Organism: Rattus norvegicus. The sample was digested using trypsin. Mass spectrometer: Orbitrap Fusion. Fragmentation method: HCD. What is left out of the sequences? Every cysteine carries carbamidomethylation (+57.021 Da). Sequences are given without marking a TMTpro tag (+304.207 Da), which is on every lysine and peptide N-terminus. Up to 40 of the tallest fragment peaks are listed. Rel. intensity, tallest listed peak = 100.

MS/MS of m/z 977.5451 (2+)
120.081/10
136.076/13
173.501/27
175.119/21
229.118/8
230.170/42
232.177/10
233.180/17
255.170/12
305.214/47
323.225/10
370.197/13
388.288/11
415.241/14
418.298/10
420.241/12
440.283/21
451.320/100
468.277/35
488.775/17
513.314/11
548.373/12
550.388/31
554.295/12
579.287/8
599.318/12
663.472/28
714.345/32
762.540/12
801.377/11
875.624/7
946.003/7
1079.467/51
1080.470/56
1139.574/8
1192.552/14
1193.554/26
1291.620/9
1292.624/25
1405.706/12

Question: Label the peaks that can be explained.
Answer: Imm-Y = 136.076, internal-DI = 229.118, whole tag = 305.214, a1 = 440.283, y1 = 451.320, b1 = 468.277, y2 = 550.388, b2 = 599.318, y3 = 663.472, b3 = 714.345, y4 = 762.540, b4 = 801.377, y5 = 875.624, b6 = 1079.467, b6 M+1 = 1080.470, b7 = 1192.552, b8 = 1291.620

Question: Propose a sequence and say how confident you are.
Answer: YMDSYDIVLVK
Estimated probability: 0.99
Could also be: -

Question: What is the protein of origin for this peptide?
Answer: 5'-nucleotidase (Nt5c3a, A6K120), residues 306 to 316.